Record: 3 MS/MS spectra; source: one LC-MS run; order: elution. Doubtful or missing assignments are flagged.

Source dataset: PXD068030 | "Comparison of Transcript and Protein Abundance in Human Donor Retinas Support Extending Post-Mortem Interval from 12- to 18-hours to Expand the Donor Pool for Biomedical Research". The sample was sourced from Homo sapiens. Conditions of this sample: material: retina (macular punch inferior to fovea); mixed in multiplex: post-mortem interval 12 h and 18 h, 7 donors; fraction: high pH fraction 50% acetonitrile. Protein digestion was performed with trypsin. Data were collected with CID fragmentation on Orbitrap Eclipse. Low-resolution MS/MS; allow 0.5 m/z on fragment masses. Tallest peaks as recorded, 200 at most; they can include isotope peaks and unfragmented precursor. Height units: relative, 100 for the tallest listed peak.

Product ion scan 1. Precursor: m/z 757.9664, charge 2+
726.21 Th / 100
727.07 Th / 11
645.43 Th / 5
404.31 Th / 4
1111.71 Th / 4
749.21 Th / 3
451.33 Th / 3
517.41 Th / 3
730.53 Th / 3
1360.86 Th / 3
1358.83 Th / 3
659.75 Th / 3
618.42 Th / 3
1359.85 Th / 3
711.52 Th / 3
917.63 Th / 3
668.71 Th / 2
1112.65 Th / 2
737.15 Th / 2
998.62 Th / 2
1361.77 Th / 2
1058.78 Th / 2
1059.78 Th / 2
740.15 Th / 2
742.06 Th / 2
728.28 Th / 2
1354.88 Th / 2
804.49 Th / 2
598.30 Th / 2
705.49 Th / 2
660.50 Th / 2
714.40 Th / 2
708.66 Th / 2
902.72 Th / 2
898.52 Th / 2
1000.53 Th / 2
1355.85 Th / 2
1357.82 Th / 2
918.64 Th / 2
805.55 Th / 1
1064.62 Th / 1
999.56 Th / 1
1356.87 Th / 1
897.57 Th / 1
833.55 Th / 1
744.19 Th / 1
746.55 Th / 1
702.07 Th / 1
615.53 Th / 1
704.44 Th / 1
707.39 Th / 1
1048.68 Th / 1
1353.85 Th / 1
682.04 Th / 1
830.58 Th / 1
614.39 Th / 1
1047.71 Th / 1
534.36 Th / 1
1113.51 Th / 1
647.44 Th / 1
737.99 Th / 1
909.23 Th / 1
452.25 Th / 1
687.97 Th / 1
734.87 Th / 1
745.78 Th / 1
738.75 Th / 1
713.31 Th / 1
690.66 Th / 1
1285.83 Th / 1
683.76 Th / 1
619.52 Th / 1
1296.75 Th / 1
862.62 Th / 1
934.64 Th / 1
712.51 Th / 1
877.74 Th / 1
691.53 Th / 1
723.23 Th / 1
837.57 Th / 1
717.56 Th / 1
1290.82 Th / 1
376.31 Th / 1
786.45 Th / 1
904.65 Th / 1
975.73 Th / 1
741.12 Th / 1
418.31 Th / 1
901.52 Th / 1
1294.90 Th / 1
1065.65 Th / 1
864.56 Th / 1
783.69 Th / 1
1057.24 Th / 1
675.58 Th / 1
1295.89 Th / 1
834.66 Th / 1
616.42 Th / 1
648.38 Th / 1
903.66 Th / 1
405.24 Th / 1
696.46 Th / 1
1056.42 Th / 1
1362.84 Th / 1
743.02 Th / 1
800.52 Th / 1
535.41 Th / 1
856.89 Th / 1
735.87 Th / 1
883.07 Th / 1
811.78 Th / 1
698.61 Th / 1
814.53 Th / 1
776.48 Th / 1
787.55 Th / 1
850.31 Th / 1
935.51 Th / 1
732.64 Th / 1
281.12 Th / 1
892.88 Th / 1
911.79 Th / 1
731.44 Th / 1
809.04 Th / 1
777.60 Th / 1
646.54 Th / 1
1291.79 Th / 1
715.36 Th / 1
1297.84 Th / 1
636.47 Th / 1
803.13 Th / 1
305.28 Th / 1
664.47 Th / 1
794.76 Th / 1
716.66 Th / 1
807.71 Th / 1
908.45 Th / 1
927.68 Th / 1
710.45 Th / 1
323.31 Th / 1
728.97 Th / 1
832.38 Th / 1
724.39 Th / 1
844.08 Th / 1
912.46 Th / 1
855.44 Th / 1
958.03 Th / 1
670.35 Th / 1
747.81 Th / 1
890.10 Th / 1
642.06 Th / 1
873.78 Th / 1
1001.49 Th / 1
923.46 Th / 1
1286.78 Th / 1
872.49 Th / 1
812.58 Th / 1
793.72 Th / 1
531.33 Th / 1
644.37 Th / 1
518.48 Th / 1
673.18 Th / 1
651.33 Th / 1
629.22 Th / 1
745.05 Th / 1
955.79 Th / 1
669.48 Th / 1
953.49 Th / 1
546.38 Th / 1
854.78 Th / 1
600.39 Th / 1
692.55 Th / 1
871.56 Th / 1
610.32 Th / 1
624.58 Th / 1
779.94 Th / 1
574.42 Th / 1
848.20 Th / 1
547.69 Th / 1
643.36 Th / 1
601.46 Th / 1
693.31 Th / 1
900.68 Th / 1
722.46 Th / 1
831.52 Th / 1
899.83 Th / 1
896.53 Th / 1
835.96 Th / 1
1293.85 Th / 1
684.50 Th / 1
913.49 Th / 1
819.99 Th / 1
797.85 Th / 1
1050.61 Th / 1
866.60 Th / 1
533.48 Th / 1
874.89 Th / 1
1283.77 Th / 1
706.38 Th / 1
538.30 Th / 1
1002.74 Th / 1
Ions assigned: b1 = 404.31 | b1 isotope = 405.24 | y1 = 451.33 | y1 isotope = 452.25 | b2 = 517.41 | b2 isotope = 518.48 | b3 = 618.42 | b3 isotope = 619.52 | y3 = 711.52 | y3 isotope = 712.51 | p-H2O 2+ = 749.21 | b5 = 917.63 | b5 isotope = 918.64 | y5 = 998.62 | y5 isotope = 999.56 | y6 = 1111.71 | y6 isotope = 1112.65
Suggested sequence: (tmtpro)-VLTWLM(ox)K(tmtpro)
Confidence in the match: high
Modified residues: a TMTpro tag on the N-terminus, oxidation on M6 and a TMTpro tag on K7
Elemental formula: C59[13C]14H121N11[15N]4O16S
Calculated mass: 1513.9188 Da
Taxon: Homo sapiens

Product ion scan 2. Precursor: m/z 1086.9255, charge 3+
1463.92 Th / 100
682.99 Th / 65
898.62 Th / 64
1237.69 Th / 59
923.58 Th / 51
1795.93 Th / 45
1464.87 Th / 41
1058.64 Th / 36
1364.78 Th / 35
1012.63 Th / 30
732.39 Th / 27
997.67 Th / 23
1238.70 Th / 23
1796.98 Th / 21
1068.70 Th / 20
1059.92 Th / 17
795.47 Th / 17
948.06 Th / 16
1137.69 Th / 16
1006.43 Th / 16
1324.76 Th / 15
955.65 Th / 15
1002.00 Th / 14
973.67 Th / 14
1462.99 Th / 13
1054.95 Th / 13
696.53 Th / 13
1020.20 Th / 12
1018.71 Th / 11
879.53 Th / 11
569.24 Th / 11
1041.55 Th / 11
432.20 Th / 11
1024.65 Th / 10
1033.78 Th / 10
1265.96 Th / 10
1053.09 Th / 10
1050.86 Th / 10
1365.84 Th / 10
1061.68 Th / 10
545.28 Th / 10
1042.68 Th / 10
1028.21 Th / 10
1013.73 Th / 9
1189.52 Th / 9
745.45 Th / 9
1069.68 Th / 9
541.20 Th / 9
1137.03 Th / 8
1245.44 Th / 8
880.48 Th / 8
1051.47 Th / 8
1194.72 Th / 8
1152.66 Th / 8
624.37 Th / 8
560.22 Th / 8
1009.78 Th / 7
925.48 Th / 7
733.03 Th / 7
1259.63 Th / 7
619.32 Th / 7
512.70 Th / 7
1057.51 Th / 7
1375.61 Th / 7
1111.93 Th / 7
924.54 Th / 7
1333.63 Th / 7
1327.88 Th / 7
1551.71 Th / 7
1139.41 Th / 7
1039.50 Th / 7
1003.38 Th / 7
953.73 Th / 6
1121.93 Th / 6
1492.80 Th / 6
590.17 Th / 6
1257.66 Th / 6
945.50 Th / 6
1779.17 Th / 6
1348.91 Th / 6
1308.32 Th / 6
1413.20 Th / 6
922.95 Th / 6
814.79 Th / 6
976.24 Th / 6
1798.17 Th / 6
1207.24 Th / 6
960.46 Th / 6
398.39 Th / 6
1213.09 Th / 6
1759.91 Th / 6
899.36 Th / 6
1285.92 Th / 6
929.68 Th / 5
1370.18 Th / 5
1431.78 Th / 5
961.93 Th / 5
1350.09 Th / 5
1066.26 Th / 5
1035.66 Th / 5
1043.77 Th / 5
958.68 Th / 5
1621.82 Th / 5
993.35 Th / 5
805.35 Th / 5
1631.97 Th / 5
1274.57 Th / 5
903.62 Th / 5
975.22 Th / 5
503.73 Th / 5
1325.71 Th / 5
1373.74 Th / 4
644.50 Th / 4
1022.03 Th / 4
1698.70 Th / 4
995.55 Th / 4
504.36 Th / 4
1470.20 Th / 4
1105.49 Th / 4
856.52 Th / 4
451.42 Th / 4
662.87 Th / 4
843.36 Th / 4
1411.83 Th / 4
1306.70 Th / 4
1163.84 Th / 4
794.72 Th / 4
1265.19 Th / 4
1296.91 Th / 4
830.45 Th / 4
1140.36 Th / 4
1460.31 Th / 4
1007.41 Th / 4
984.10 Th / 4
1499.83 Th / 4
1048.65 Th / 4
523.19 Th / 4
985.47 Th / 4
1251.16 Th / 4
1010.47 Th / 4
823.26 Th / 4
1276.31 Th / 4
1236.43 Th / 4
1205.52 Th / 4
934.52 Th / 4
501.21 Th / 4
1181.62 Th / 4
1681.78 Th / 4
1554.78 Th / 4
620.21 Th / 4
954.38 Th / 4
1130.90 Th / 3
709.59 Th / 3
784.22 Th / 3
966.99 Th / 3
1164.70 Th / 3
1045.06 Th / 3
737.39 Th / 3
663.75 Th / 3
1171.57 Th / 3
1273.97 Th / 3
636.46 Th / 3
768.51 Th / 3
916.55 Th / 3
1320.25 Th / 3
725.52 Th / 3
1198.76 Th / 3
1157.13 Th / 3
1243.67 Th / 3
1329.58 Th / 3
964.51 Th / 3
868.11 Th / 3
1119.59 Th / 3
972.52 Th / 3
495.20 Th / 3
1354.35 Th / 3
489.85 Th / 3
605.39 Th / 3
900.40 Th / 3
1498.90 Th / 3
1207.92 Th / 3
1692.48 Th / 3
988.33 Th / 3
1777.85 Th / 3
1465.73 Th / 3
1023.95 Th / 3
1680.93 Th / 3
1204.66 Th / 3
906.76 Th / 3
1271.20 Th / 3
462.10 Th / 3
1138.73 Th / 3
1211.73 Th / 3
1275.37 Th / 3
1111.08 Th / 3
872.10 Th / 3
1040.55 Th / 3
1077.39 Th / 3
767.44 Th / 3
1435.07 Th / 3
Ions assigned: y3 = 432.20 | y4 = 545.28 | y5 = 644.50 | b9 2+ = 682.99 | b3 = 696.53 | y6 = 745.45 | b4 = 795.47 | y17 2+ = 898.62 | b5 = 923.58 | y18 2+ = 948.06 | y8 = 955.65 | y19 2+ = 997.67 | y9 = 1012.63 | y9 isotope = 1013.73 | b6 = 1024.65 | y20 2+ = 1061.68 | b7 = 1137.69 | b7 isotope = 1138.73 | y11 = 1237.69 | y11 isotope = 1238.70 | y12 = 1324.76 | y12 isotope = 1325.71 | b9 = 1364.78 | b9 isotope = 1365.84 | y13 = 1411.83 | b10 = 1463.92 | b10 isotope = 1464.87 | y14 = 1498.90 | b12 = 1631.97 | y17 = 1795.93 | y17 isotope = 1796.98
Suggested sequence: (tmtpro)-DLYVQTLQVVPAESSSPQGPLTVLQER
Confidence in the match: very high
Modified residues: a TMTpro tag on the N-terminus
Elemental formula: C138[13C]7H237N35[15N]2O47
Calculated mass: 3257.7468 Da
Taxon: Homo sapiens

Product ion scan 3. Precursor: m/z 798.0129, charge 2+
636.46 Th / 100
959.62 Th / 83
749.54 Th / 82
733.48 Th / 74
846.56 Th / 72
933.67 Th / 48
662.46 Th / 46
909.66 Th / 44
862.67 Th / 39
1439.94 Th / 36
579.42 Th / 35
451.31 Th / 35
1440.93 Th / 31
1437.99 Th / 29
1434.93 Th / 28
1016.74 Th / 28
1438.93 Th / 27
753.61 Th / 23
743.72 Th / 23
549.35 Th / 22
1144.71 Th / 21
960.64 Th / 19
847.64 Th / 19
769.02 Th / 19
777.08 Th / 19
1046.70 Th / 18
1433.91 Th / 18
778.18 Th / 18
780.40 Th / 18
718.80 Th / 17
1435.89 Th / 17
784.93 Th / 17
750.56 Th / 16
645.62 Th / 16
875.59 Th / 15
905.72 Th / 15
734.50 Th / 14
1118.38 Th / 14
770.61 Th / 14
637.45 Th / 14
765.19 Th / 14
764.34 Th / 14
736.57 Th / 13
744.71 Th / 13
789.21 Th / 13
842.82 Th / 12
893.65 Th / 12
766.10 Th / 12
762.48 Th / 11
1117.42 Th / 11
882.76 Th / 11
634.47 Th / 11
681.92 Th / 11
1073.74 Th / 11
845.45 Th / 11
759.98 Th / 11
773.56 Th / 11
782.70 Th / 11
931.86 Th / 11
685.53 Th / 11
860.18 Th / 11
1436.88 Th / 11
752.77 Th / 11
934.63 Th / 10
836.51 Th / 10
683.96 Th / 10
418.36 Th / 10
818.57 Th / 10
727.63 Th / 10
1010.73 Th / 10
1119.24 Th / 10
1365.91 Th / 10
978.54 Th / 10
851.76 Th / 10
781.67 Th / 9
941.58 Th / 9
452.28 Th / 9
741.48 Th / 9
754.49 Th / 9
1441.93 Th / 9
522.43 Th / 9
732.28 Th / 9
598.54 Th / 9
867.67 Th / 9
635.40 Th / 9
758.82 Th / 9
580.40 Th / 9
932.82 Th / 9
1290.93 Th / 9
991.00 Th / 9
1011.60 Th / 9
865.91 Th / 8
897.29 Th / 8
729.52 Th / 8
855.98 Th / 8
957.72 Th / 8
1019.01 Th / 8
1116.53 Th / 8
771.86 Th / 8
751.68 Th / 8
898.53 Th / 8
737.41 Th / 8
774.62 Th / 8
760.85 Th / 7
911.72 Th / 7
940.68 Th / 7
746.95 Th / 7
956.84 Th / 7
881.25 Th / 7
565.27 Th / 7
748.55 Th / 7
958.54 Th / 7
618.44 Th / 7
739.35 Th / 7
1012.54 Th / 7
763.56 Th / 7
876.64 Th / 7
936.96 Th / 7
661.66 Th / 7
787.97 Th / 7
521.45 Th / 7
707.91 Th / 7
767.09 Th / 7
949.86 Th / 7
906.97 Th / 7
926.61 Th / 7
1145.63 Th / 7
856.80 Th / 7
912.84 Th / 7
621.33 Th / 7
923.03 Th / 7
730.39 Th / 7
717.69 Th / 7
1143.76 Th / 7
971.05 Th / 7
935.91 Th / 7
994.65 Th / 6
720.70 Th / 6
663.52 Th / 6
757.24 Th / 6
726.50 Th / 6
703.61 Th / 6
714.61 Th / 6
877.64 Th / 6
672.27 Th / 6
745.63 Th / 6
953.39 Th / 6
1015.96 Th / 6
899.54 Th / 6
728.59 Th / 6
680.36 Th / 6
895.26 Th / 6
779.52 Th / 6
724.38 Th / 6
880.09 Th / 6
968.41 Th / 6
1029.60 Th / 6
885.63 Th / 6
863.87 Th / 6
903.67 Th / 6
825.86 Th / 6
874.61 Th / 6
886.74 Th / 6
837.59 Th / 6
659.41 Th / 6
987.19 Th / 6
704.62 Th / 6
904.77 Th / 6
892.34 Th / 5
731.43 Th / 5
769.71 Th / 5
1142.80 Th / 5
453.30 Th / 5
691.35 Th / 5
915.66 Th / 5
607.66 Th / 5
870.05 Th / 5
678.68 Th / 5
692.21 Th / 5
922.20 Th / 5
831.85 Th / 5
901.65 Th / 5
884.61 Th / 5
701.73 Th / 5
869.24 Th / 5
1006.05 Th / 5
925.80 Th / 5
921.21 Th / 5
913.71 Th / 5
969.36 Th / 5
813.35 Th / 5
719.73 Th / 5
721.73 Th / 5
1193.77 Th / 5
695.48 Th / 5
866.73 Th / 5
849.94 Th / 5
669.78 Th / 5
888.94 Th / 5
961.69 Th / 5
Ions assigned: y1 = 451.31 | b1 = 452.28 | a2 = 521.45 | b2 = 549.35 | a3 = 634.47 | b3 = 662.46 | b3 isotope = 663.52 | p-H2O 2+ = 789.21 | b5 = 874.61 | y6 = 933.67 | y6 isotope = 934.63 | y7 = 1046.70 | y8 = 1143.76 | b8 = 1144.71 | b8 isotope = 1145.63
Suggested sequence: (tmtpro)-FPIVLVGNK(tmtpro)
Confidence in the match: low